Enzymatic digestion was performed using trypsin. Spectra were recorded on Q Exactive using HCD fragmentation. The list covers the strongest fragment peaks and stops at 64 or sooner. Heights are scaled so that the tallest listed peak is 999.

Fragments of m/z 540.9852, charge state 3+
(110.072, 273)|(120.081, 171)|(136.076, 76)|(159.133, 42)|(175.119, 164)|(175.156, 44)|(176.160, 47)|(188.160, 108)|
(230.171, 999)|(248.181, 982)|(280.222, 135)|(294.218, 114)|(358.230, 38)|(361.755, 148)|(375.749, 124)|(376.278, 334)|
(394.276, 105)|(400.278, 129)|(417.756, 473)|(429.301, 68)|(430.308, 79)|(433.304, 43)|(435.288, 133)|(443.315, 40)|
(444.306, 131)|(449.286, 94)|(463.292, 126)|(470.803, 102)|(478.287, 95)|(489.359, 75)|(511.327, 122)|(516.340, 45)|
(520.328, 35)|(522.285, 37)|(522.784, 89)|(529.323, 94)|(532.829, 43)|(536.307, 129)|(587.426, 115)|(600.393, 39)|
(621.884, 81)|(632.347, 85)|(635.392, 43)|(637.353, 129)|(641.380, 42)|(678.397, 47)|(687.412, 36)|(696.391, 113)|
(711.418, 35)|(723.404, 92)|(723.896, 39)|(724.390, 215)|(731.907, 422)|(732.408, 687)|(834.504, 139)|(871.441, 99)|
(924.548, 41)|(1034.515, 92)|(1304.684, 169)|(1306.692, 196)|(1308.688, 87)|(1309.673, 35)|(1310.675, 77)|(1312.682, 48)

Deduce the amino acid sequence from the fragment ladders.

The precursor at m/z 540.9852 with charge 3+ has a neutral mass of 1619.934 Da.

In the y series, reading runs from the C-terminus and begins at water plus a proton (19.018):
y1 376.278: +357.260 = K(+229.16)
y2 536.307: +160.029 = C(+57.02)
y3 637.353: +101.046 = T
y4 724.390: +87.037 = S
y5 871.441: +147.051 = F
y6 1034.515: +163.074 = Y
Subtract the last y ion from the whole peptide (MH+): 586.43 = K(+229.16) with the terminal +229.16

The spectrum is assigned to [+229.1629]-K[+229.1629]YFSTC[+57.0215]K[+229.1629], calculated mass 1619.931 Da.

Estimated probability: 0.99
Labelled peaks: imm F 120.081, imm Y 136.076, tag ion 230.171, b1++ 294.218, b2++ 375.749, y1 376.278, b3++ 449.286, y2 536.307, b1 587.426, y3 637.353, y4 724.390, y5 871.441, y6 1034.515